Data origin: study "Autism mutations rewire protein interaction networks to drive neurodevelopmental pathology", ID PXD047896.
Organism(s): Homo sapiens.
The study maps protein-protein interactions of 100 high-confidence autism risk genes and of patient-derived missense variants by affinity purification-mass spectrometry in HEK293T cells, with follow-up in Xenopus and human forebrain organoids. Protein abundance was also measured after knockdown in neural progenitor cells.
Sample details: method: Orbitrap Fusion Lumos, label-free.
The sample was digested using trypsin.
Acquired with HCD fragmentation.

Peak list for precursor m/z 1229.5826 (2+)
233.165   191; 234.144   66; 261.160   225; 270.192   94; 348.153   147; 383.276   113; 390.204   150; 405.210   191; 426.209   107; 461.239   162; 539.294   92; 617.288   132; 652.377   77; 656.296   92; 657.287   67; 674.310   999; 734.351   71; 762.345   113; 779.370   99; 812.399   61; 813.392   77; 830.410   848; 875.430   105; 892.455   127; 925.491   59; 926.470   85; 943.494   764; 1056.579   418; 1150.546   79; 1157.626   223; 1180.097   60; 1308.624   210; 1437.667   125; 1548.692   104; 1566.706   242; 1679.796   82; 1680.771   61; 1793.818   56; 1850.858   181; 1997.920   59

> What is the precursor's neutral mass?
It is 2457.151 Da, since (m/z − 1.00728) × 2 gives that value.

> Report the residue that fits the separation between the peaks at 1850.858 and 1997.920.
A residue mass of 147.068, that of phenylalanine (F), matches the observed gap of 147.062.

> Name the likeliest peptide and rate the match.
LFEAFGNIEEC[+47.9847]TILRGPDGNSK (confidence 0.90)

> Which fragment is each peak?
  234.144 y2
  405.210 y4
  617.288 y6
  674.310 y7
  830.410 y8
  943.494 y9
  1056.579 y10
  1157.626 y11
  1308.624 y12
  1437.667 y13
  1566.706 y14
  1679.796 y15
  1793.818 y16
  1850.858 y17
  1997.920 y18
  261.160 b2
  390.204 b3
  461.239 b4
  779.370 b7
  892.455 b8
  1150.546 b10
  656.296 y7-H2O
  657.287 y7-NH3
  812.399 y8-H2O
  813.392 y8-NH3
  925.491 y9-H2O
  926.470 y9-NH3
  1548.692 y14-H2O
  762.345 b7-NH3
  875.430 b8-NH3
  233.165 a2
  270.192 internal LR
  348.153 internal FEA
  383.276 internal ILR
  426.209 internal RGPD

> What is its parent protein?
CUGBP Elav-like family member 4 (CELF4, Q9BZC1), residues 171 to 192.

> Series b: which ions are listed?
b2, b3, b4, b7, b8 and b10.

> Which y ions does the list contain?
y2, y4, y6, y7, y8, y9, y10, y11, y12, y13, y14, y15, y16, y17 and y18.